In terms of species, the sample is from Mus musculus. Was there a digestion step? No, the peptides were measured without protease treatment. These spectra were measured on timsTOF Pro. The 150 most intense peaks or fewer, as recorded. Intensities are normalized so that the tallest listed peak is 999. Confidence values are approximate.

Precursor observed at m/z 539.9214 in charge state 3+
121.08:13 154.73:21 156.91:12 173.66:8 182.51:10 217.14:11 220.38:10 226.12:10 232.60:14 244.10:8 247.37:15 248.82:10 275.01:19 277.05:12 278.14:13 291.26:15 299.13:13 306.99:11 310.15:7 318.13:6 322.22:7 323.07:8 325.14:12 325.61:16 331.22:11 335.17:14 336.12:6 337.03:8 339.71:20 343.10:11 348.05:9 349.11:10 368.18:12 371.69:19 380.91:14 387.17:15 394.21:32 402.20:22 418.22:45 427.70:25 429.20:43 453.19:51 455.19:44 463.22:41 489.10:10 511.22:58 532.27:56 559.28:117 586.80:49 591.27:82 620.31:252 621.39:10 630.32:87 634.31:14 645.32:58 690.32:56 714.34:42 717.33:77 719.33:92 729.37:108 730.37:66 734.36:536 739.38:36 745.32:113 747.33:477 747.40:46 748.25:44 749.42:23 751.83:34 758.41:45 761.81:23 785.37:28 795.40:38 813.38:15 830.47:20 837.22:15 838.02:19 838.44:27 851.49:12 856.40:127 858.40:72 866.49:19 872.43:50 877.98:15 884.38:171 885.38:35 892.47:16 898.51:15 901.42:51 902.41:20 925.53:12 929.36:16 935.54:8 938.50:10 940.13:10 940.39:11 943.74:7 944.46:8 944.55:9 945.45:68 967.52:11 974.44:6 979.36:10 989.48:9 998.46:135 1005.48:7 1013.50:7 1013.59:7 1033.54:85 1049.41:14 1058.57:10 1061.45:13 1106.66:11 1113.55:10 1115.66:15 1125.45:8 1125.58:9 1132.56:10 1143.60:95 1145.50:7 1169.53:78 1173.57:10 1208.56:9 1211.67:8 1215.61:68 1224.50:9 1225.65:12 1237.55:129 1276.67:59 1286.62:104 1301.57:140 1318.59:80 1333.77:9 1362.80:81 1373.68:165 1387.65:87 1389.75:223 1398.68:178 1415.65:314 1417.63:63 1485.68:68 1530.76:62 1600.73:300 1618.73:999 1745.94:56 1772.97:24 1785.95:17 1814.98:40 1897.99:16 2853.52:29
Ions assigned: 620.31: y5 | 734.36: y6 | 1373.68: y12 | 310.15: b5++ | 690.32: b6 | 747.33: b7 | 1145.50: b10 | 1415.65: b12 | 299.13: y3-H2O | 717.33: y6-NH3 | 427.70: y7-NH3++ | 1485.68: y13-NH3 | 455.19: b4-NH3 | 1387.65: a12 | 418.22: int NFR
ID: DEARFAGHNFRNPS
Match confidence: highly likely, 90%
Competing matches: none found
Chemical formula: C69H100N24O22 | Organism: Mus musculus | Measured neutral mass: 1616.742 Da | Order not shown by the fragments: D1-E2, A3-F5, R11-N12, P13-S14